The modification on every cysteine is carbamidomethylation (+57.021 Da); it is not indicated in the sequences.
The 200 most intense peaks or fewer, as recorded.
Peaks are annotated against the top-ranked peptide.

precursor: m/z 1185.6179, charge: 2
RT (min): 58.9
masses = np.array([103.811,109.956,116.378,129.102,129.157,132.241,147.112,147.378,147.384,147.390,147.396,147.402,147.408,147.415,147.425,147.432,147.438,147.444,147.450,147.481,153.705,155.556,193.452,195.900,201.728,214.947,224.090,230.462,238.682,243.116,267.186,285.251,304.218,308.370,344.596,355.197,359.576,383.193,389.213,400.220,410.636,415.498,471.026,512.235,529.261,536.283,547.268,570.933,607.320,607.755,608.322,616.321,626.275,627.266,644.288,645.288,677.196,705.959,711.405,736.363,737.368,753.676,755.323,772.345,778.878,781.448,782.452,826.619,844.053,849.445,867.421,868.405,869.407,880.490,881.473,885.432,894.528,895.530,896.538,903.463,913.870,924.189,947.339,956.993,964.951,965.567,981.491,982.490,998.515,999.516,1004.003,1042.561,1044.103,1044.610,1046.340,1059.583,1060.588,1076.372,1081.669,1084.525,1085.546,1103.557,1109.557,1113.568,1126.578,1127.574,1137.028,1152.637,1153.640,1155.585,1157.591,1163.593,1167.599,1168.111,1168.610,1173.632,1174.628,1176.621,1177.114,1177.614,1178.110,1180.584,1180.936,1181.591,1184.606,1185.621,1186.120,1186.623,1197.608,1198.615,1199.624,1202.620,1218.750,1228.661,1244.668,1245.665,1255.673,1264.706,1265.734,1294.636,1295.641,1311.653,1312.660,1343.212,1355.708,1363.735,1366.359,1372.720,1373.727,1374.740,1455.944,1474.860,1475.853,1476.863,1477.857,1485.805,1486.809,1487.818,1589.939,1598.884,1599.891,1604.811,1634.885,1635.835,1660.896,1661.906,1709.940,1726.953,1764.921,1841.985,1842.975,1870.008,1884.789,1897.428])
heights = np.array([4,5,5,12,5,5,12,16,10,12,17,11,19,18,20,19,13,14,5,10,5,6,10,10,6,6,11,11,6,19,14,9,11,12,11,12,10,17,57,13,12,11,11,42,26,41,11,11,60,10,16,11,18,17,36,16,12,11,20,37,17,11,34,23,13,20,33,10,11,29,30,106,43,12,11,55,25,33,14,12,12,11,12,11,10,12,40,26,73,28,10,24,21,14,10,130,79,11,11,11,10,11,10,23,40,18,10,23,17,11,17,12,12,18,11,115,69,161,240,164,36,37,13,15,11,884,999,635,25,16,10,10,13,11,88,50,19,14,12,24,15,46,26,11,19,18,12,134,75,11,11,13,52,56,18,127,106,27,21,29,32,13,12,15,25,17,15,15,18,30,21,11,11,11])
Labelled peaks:
mz,ion
147.112,y1 +K
389.213,y4 +GNA
536.283,y5 +F
607.320,y6 +A
736.363,y7 +E
849.445,y8 +L
1059.583,y10 +PL
1173.632,y11 +N
1244.668,y12 +A
1372.720,y13 +Q
1485.805,y14 +I
1598.884,y15 +I
1726.953,y16 +Q
1841.985,y17 +D
1042.561,y19(2+) +LE
400.220,b4
529.261,b5 +E
644.288,b6 +D
772.345,b7 +Q
885.432,b8 +I
998.515,b9 +I
1126.578,b10 +Q
1197.608,b11 +A
1311.653,b12 +N
1634.885,b15 +PLL
129.102,y1-H2O
1355.708,y13-NH3
1709.940,y16-NH3
383.193,b4-NH3
512.235,b5-NH3
626.275,b6-H2O
627.266,b6-NH3
755.323,b7-NH3
867.421,b8-H2O
868.405,b8-NH3
981.491,b9-NH3
1109.557,b10-NH3
1180.584,b11-NH3
1294.636,b12-NH3
1176.621,precursor-H2O(2+)
1185.621,precursor(2+)
608.322,y6+i
645.288,b6+i
737.368,y7+i
869.407,b8-NH3+i
982.490,b9-NH3+i
999.516,b9+i
1060.588,y10+i
1127.574,b10+i
1174.628,y11+i
1177.114,precursor-H2O(2+)+i
1177.614,precursor-H2O(2+)+2i
1178.110,precursor-H2O(2+)+3i
1181.591,b11-NH3+i
1186.120,precursor(2+)+i
1186.623,precursor(2+)+2i
1198.615,b11+i
1199.624,b11+2i
1245.665,y12+i
1295.641,b12-NH3+i
1312.660,b12+i
1373.727,y13+i
1374.740,y13+2i
1486.809,y14+i
1487.818,y14+2i
1599.891,y15+i
1842.975,y17+i
Candidate: QGTLEDQIIQANPLLEAFGNAK
Certainty: 0.99
Formula: C104H168N28O35; Matched intensity: 79%; Measured neutral mass: 2369.221 Da

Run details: Experimental condition: run type: standard. Spectra were acquired by HCD fragmentation. No biological sample was used; the peptides were synthesised.